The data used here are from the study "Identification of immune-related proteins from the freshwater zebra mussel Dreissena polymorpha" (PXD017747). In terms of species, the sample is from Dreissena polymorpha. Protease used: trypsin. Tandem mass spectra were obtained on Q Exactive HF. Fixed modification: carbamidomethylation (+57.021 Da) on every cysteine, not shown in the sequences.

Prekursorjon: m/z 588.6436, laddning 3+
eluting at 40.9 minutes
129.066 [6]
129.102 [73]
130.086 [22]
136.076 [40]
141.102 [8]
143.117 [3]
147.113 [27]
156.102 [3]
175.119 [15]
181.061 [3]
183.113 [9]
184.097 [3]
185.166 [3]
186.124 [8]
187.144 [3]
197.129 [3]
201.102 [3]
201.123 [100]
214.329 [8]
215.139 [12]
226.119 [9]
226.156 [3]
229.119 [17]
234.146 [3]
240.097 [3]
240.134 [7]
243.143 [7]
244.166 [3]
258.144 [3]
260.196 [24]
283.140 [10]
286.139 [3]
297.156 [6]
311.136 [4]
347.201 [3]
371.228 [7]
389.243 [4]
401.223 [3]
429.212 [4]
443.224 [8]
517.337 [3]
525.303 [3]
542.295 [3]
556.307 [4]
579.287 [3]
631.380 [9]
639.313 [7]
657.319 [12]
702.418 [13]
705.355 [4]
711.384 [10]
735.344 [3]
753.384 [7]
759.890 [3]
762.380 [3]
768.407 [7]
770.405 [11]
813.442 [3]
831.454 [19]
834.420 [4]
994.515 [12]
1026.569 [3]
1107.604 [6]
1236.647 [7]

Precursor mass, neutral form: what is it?
1762.909 Da, i.e. (m/z − 1.00728) × 3.

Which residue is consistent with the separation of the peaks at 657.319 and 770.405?
Peak-to-peak difference 113.086; matches leucine or isoleucine (L/I), residue mass 113.084.

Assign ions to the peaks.
y1-H2O	129.102
y1-NH3	130.086
immonium Y	136.076
y1	147.113
internal GK	186.124
a2	201.123
b2	229.119
internal KE-H2O	240.134
internal NK	243.143
internal KE	258.144
y2	260.196
y3-H2O	371.228
y3	389.243
internal NGKE	429.212
internal EANK	443.224
y4	517.337
y5	631.380
b6-H2O	639.313
b6	657.319
y6	702.418
y12++	711.384
b7-NH3	753.384
y13-NH3++	759.890
y13++	768.407
b7	770.405
y7-H2O	813.442
y7	831.454
y8	994.515
y9	1107.604
y10	1236.647

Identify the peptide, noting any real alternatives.
DLNGKELYEANKEIK
Chance of being right: 99%

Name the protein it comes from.
Uncharacterized protein (DPMN_121882, A0A9D4GQW9), residues 56 to 70.

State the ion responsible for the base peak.
m/z 201.123 is due to a2, that is, the first 2 residues (DL), charge 1+, minus CO.

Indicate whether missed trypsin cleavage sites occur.
Yes: after K5 and K12 (2 in all).

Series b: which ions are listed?
b2, b6 and b7.